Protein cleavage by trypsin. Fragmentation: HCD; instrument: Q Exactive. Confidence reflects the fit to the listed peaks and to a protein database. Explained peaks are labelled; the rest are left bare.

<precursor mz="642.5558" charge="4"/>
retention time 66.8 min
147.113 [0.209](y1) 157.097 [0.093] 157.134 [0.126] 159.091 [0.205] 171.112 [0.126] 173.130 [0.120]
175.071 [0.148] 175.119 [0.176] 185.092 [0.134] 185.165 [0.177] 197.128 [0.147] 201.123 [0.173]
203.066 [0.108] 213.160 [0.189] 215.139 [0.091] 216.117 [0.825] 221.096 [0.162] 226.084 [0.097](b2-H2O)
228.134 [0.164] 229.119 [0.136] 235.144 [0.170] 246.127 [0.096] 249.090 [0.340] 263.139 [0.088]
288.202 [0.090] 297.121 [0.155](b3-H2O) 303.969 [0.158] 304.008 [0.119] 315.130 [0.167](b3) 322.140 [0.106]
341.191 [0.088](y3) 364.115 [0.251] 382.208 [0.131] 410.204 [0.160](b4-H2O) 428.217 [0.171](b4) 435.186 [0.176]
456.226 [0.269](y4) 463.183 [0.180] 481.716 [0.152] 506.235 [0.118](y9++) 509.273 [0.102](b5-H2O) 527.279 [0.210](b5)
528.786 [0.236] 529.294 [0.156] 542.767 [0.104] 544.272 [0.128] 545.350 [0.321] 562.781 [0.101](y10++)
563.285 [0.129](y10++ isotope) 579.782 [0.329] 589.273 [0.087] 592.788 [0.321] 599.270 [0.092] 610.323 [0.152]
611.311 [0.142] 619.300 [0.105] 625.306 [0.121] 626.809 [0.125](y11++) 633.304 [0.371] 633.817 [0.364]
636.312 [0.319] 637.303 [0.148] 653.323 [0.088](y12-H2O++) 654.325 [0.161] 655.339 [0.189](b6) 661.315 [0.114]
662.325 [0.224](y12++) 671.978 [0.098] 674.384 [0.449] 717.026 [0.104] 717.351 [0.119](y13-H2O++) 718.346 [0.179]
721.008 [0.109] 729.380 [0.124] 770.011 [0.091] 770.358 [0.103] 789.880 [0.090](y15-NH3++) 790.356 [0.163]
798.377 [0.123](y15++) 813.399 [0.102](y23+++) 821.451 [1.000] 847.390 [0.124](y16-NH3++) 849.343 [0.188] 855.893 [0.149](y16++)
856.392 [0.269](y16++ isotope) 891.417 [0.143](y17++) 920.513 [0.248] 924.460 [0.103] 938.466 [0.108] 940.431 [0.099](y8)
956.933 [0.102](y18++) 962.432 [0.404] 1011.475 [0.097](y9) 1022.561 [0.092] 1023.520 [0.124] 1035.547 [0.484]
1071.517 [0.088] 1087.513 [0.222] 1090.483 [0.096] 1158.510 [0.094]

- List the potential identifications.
  ENALVQMADGSQAQLAM(+15.99)SHLN(+0.98)GHK (fairly confident)

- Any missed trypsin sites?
  Missed cleavages: none.

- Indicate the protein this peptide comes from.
  Polypyrimidine tract-binding protein 1 (PTBP1, Q8WN55), residues 401 to 424.